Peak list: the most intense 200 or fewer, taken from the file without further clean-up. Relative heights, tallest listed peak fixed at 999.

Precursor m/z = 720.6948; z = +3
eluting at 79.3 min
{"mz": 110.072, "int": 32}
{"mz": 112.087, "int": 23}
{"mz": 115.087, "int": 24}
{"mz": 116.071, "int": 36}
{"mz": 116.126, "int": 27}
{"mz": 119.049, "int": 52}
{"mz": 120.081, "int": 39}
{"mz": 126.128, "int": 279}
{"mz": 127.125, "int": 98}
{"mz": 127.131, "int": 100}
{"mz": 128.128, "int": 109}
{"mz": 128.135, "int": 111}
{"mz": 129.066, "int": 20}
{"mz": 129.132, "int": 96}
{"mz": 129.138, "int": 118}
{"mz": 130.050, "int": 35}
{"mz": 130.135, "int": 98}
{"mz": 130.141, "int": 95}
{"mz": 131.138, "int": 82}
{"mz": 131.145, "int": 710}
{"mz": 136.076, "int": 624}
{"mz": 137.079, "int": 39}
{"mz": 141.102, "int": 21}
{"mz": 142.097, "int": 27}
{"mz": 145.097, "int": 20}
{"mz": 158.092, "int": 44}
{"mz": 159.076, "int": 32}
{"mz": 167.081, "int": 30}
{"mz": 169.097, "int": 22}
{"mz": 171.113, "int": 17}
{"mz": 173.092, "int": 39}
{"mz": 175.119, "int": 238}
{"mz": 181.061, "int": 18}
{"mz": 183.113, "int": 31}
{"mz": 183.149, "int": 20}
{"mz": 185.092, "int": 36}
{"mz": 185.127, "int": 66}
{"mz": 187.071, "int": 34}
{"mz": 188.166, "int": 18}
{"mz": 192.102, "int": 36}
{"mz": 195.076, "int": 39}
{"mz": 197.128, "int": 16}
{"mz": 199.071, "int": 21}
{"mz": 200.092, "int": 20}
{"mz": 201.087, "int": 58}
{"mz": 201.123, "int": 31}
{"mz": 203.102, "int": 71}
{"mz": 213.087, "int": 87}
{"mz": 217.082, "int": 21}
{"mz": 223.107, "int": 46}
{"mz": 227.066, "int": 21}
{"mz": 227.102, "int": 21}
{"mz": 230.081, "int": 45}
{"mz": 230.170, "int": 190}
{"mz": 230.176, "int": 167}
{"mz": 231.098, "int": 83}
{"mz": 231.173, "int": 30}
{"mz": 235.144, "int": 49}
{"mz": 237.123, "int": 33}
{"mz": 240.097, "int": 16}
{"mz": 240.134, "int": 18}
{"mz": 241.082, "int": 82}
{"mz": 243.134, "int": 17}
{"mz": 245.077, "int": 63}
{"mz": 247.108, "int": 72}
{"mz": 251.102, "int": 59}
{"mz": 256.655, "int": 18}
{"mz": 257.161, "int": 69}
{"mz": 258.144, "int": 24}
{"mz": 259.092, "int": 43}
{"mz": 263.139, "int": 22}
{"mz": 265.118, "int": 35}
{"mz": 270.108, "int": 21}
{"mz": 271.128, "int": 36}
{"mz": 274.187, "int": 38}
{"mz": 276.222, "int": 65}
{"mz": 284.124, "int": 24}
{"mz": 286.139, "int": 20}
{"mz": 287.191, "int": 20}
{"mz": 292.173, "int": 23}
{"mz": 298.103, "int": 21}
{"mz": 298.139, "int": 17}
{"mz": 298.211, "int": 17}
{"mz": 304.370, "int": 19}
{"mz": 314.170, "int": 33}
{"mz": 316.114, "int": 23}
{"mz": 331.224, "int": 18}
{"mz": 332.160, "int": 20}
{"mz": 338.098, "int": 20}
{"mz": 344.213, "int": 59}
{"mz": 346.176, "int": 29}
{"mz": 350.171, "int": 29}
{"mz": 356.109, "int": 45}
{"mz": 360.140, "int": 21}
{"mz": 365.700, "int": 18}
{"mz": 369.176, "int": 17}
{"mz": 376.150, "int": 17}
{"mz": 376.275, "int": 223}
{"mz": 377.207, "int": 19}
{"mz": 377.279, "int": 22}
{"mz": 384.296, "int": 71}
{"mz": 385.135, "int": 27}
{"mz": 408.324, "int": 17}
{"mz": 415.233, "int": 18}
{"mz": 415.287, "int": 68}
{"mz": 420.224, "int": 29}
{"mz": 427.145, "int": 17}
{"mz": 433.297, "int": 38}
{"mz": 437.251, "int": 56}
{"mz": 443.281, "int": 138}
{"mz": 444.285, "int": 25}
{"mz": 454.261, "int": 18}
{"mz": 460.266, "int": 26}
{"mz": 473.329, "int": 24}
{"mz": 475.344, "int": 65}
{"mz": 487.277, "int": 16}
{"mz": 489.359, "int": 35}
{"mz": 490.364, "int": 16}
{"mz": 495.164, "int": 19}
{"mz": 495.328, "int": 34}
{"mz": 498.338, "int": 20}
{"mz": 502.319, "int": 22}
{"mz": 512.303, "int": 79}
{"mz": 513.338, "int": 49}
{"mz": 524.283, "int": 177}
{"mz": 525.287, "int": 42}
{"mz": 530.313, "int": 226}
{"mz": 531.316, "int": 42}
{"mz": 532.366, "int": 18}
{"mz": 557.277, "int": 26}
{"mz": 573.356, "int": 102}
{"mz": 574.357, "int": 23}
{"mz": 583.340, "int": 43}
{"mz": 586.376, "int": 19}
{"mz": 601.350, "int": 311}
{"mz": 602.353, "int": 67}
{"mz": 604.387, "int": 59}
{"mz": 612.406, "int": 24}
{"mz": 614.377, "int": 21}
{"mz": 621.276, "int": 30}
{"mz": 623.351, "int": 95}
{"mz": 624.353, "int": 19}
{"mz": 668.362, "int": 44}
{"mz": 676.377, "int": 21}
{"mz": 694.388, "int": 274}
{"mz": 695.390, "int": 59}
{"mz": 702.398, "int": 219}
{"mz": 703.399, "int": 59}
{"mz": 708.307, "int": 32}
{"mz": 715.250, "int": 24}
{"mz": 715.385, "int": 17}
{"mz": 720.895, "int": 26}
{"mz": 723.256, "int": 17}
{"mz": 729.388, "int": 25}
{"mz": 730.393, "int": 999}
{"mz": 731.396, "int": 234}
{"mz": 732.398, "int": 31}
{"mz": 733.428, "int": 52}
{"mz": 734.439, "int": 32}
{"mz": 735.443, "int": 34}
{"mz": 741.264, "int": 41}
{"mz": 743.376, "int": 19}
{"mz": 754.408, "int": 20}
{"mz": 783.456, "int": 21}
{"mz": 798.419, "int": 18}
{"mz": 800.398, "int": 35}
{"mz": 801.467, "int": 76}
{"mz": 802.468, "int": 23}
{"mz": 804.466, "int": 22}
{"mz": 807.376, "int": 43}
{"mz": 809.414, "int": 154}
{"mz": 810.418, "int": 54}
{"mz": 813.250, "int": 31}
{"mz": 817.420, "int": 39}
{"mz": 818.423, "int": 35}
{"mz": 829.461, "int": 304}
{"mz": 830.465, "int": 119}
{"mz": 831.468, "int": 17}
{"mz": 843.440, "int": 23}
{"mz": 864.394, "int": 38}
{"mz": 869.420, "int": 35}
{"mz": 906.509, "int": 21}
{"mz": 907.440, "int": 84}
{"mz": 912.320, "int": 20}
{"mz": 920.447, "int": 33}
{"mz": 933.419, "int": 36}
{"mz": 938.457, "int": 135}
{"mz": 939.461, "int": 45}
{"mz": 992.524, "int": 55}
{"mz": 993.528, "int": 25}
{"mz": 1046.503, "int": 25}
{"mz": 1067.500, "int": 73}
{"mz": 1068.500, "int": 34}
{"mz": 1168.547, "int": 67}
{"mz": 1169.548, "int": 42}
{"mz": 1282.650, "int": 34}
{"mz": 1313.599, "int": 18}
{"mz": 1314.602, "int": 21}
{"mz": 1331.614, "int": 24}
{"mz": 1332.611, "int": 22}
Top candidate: (+229.16)-GGVSAEVYTEEDAVSYVR
Conf.: 0.99
PTMs: a TMT 6/10/11-plex tag on the N-terminus
Calculated monoisotopic mass: 2159.0585 Da
Precursor mass error: +1.9 ppm
Explained intensity: 74%
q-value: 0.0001
Measured neutral mass: 2159.063 Da
Peak identities: 730.393 (b6), 131.145 (reporter ion), 136.076 (immonium Y), 601.350 (b5), 829.461 (b7), 126.128 (reporter ion), 694.388 (y6), 175.119 (y1), 731.396 (b6 isotope), 530.313 (b4), 702.398 (a6), 230.170 (intact tag), 524.283 (y4), 809.414 (y7), 443.281 (b3), 938.457 (y8), 830.465 (b7 isotope), 129.138 (reporter ion), 128.135 (reporter ion), 128.128 (reporter ion), 573.356 (a5), 127.131 (reporter ion), 130.135 (reporter ion), 127.125 (reporter ion), 129.132 (reporter ion), 623.351 (y5), 130.141 (reporter ion), 213.087 (int. TE-H2O), 231.098 (int. TE), 241.082 (int. EE-H2O), 131.138 (reporter ion), 512.303 (b4-H2O), 801.467 (a7), 1067.500 (y9), 247.108 (int. YT-H2O), 203.102 (int. TE-CO), 257.161 (y2-NH3), 415.287 (a3), 602.353 (b5 isotope), 1168.547 (y10), 245.077 (int. ED), 344.213 (b2), 695.390 (y6 isotope), 703.399 (a6 isotope), 251.102 (int. SY), 201.087 (int. AE), 437.251 (y3), 992.524 (b8), 810.418 (y7 isotope), 235.144 (int. VY-CO), 223.107 (int. SY-CO), 939.461 (y8 isotope), 158.092 (y1-NH3), 259.092 (int. EE), 583.340 (b5-H2O), 807.376 (y14-NH3++), 1169.548 (y10 isotope), 531.316 (b4 isotope), 525.287 (y4 isotope), 173.092 (int. AE-CO), 137.079 (immonium Y isotope), 274.187 (y2), 265.118 (int. YT), 1068.500 (y9 isotope), 187.071 (int. DA), 237.123 (int. YT-CO), 920.447 (y8-H2O), 159.076 (int. SA), 732.398 (b6 2nd isotope), 231.173 (intact tag isotope), 420.224 (y3-NH3), 350.171 (int. VSY), 444.285 (b3 isotope), 993.528 (b8 isotope), 258.144 (int. VSA), 1331.614 (y11), 112.087 (immonium R-NH3), 316.114 (int. EDA), 802.468 (a7 isotope), 574.357 (a5 isotope), 502.319 (a4), 263.139 (int. VY), 1332.611 (y11 isotope), 227.066 (int. ED-H2O), 298.103 (int. EDA-H2O), 676.377 (y6-H2O), 217.082 (int. ED-CO), 360.140 (int. TEE), 1314.602 (y11-H2O isotope), 286.139 (int. DAV), 287.191 (b1), 332.160 (int. VSY-H2O), 624.353 (y5 isotope), 1313.599 (y11-H2O), 240.134 (int. VSA-H2O), 831.468 (b7 2nd isotope), 171.113 (int. AV)

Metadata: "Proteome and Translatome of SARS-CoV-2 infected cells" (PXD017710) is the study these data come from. The specimen is from Homo sapiens. The protease used was trypsin. Instrument used: Q Exactive HF. Fragmentation used: HCD.